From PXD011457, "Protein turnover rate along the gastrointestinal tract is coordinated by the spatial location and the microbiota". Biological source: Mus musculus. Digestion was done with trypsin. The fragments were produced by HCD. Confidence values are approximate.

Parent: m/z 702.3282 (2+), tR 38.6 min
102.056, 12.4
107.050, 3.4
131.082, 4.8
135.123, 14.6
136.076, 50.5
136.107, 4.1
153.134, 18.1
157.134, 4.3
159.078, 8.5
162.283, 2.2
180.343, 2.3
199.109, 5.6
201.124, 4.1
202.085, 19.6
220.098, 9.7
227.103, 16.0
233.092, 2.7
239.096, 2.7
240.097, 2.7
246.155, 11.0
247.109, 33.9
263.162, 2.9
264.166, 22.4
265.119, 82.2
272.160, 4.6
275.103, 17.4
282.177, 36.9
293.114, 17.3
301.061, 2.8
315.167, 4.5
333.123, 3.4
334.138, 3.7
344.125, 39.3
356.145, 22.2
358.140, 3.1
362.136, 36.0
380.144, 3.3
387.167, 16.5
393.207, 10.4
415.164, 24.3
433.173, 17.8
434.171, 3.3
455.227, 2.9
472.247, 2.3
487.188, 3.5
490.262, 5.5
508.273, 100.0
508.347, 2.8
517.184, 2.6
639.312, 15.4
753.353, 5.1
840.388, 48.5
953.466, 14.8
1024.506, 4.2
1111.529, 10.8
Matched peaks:
153.134	y1 +K[Label:13C(6)]
282.177	y2 +E
508.273	y4 +PE
639.312	y5 +M
753.353	y6 +N
840.388	y7 +S
953.466	y8 +L
1024.506	y9 +A
1111.529	y10 +S
293.114	b2 +EY
380.144	b3 +S
135.123	y1-H2O
136.107	y1-NH3
264.166	y2-H2O
393.207	y3-H2O
490.262	y4-H2O
275.103	b2-H2O
362.136	b3-H2O
433.173	b4-H2O
102.056	a1
265.119	a2
131.082	internal SA-CO
159.078	internal SA
199.109	internal PE-CO
201.124	internal LS
202.085	internal SN
227.103	internal PE
272.160	internal SAL
315.167	internal LSN
333.123	internal SNM
356.145	internal PEE
487.188	internal MPEE
136.076	imm(Y)
Best match: EYSALSNMPEEK[Label:13C(6)] (99%)
Mods: a heavy SILAC label on K12; Formula: C53[13C]6H92N14O23S; Monoisotopic mass: 1402.6382 Da; Precursor mass error: +2.6 ppm; Share of listed intensity explained: 78%; Cleavages seen: 9 of 11; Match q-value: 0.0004; Source protein: Glutamyl aminopeptidase (Enpep, P16406); Protein positions: 244-255; Protein's organism: Mus musculus